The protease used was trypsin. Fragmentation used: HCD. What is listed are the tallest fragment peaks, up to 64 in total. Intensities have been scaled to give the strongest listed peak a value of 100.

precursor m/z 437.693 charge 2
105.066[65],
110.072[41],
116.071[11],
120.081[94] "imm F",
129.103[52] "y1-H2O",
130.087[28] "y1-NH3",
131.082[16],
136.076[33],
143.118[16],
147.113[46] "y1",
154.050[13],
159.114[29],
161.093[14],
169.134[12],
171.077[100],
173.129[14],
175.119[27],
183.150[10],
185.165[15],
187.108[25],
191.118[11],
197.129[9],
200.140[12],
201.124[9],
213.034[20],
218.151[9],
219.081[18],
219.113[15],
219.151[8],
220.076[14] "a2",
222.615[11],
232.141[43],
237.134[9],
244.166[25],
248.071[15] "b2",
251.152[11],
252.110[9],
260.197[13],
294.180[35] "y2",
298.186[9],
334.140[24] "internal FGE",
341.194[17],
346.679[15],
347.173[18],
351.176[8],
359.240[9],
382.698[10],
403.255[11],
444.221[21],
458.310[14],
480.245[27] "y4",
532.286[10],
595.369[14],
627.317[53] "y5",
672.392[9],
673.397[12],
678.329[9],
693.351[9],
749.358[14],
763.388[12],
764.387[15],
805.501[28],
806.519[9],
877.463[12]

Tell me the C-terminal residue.
Lysine, i.e. K.

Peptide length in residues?
It has 7 residues.

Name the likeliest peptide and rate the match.
SC[Carbamidomethyl]FGEFK (90%)

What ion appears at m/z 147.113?
m/z 147.113 is y1: the last residue (K), charge 1+.

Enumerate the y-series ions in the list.
y1, y2, y4 and y5.